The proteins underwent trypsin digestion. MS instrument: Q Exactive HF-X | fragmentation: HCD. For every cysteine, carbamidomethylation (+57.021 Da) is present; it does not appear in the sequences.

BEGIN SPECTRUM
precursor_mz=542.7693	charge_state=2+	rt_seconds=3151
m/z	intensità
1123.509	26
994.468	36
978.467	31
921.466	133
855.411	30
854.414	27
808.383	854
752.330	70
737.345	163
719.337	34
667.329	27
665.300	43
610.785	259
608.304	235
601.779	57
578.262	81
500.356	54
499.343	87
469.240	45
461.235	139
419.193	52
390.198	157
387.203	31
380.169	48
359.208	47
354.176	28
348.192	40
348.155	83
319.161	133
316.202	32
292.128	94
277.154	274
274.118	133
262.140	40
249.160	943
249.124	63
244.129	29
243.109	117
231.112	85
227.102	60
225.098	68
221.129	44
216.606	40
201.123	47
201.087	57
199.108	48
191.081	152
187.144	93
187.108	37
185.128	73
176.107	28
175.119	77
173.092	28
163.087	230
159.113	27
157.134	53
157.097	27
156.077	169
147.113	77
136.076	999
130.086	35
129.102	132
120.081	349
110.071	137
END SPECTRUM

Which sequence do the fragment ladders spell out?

The 2+ precursor ion, m/z 542.7693, has neutral mass 1083.524 Da.

y series (read from the C-terminus; start 19.018, water plus a proton):
y1 147.113: +128.095 = K
y2 262.140: +115.027 = D
y3 319.161: +57.021 = G
y4 390.198: +71.037 = A
y5 461.235: +71.037 = A
y6 608.304: +147.069 = F
y7 737.345: +129.041 = E
y8 808.383: +71.038 = A
y9 921.466: +113.083 = L/I
How far from the last y ion to MH+? 163.07 = Y

From the N-terminus, the b series, with one proton (1.007) as its origin:
b2 277.154: +276.147 = a gap (could be L/I + Y, in either order)
b3 348.192: +71.038 = A

The peptide matched here is YLAEFAAGDK; its mass is calculated as 1083.524 Da. Telling L from I takes more than these masses.

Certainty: 0.99
Identified fragments: 120.081 (imm(F)), 129.102 (y1-H2O), 130.086 (y1-NH3), 136.076 (imm(Y)), 147.113 (y1), 157.134 (int(LA-CO)), 173.092 (int(AE-CO)), 185.128 (int(LA)), 201.087 (int(AE)), 244.129 (y2-H2O), 249.160 (a2), 262.140 (y2), 277.154 (b2), 319.161 (y3), 348.155 (int(AEF)), 348.192 (b3), 390.198 (y4), 419.193 (int(AEFA)), 461.235 (y5), 608.304 (y6), 719.337 (y7-H2O), 737.345 (y7), 808.383 (y8), 921.466 (y9)